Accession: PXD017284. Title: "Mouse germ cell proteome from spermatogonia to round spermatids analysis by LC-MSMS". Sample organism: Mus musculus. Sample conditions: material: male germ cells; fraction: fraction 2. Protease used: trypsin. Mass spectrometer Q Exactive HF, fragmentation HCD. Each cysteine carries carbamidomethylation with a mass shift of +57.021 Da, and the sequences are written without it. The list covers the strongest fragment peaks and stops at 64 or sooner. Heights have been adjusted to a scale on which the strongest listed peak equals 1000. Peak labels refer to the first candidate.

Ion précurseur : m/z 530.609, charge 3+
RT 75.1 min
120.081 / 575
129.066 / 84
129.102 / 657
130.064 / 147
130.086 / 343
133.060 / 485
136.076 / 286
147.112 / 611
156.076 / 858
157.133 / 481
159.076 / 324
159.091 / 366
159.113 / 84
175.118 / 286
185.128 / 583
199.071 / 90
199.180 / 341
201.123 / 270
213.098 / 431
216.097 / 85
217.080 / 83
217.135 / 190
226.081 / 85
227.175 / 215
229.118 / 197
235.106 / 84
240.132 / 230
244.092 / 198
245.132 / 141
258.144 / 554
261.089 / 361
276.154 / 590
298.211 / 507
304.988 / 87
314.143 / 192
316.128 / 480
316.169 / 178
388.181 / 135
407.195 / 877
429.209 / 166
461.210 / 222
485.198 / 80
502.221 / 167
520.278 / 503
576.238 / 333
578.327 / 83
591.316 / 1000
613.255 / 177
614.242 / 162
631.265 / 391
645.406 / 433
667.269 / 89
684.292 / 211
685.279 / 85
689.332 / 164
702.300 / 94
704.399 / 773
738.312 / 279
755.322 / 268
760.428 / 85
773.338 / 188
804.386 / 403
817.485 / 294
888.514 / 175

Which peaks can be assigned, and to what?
[(129.102, "y1-18"), (130.086, "y1-17"), (147.112, "y1"), (157.133, "internal AL-28"), (159.076, "b2"), (185.128, "internal AL"), (199.180, "internal LL-28"), (216.097, "internal NE-28"), (217.135, "internal LM-28"), (226.081, "internal NE-18"), (227.175, "internal LL"), (244.092, "internal NE"), (245.132, "internal LM"), (258.144, "y2-18"), (261.089, "internal ME"), (276.154, "y2"), (298.211, "internal ALL"), (316.169, "internal ALM"), (388.181, "b4"), (407.195, "y3"), (485.198, "b5-17"), (502.221, "b5"), (520.278, "y4"), (591.316, "y5"), (613.255, "b6-18"), (614.242, "b6-17"), (631.265, "b6"), (684.292, "b7-18"), (685.279, "b7-17"), (702.300, "b7"), (704.399, "y6"), (755.322, "b8-18"), (773.338, "b8"), (817.485, "y7"), (888.514, "y8")]

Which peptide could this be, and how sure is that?
TGTQNEAALLALMEK
Chance of being right: 99%
Could also be: none

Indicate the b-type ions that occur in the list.
b2, b4, b5, b6, b7 and b8.

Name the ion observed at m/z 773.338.
What appears at m/z 773.338 is b8, namely the first 8 residues (TGTQNEAA), charge 1+.